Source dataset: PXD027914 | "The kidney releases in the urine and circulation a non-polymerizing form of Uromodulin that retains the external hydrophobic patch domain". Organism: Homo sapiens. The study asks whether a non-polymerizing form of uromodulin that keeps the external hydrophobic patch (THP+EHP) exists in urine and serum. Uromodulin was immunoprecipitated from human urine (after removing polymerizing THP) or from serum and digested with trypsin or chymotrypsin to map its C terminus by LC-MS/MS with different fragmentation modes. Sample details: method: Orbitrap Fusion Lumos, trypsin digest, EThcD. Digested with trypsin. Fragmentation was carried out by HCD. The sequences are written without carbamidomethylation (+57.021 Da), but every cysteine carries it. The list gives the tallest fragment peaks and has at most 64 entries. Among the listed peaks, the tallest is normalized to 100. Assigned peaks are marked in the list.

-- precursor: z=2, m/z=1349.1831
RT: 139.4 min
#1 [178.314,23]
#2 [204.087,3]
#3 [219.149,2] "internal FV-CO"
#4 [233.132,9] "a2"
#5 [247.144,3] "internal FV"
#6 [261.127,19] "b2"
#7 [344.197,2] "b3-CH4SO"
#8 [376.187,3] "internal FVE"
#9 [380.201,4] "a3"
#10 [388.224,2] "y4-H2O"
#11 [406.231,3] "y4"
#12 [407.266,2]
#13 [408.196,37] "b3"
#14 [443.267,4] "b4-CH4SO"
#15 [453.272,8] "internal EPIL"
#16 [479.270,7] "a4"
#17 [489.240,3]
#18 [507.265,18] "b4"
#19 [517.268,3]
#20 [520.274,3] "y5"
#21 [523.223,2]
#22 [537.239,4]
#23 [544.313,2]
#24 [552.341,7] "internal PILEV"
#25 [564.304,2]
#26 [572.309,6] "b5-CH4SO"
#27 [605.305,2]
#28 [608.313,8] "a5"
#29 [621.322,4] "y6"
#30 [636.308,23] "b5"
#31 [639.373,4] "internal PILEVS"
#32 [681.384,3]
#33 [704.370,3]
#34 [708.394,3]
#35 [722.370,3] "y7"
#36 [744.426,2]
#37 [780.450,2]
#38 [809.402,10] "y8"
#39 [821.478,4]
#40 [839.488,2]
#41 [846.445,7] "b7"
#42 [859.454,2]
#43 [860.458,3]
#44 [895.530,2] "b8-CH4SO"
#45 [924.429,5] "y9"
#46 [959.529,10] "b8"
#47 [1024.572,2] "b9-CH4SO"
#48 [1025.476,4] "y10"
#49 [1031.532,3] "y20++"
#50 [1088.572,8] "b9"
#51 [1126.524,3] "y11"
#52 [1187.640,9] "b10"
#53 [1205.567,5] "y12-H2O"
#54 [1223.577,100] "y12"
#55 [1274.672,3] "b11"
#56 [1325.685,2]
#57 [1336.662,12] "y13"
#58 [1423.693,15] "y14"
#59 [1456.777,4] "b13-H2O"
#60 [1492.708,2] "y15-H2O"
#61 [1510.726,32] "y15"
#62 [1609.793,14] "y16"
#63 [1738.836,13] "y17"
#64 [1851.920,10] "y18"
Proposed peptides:
  M(+15.99)LFVEPILEVSSLPTTN(+0.98)STTNSATK (99%)
Mods: oxidation on M1 and deamidation on N17; Elemental formula: C117H193N27O43S; Mass error: +1.9 ppm; Matched intensity: 86%; Source protein: Plasma protease C1 inhibitor (SERPING1, P05155); Residues: 53-77; Stretches of unproven order: M1-L2, P6-I7, S22-K25